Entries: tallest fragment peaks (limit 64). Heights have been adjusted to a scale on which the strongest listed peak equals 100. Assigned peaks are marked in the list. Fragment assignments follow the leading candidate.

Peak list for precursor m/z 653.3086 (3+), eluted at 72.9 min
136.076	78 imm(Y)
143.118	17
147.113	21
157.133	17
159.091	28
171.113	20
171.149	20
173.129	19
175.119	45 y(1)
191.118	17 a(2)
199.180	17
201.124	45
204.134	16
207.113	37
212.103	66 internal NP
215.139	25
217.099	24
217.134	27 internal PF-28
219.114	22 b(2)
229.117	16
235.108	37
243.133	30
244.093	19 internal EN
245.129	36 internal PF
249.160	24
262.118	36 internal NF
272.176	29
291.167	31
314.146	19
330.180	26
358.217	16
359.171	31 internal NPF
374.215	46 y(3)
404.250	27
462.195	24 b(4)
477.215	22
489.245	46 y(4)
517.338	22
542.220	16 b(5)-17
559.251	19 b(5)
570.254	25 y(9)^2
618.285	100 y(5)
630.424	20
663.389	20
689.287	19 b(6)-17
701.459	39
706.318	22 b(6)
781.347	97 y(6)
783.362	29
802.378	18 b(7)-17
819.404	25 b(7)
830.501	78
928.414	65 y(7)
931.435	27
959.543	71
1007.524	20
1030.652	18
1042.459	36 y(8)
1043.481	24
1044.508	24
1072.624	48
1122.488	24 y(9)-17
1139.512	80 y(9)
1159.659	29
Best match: FAENPFLPNFYEDQAR, probability 0.99
Chemical formula: C91H124N22O27 | Cleavages seen: 12 of 15 | Order not fixed by the main ion series: F1-A2, E3-N4, Q14-A15

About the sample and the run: The sample derives from Maribacter sp. MAR_2009_72. Experimental condition: strain: MAR_2009_72 (DSM 29384); material: cells; medium: HaHa_100V with 0.3 g/L casamino acids; treatment: galactose; dose: 2 g/L; time: harvest at OD600 0.25. The sample was digested using trypsin. Acquired on Q Exactive HF with HCD.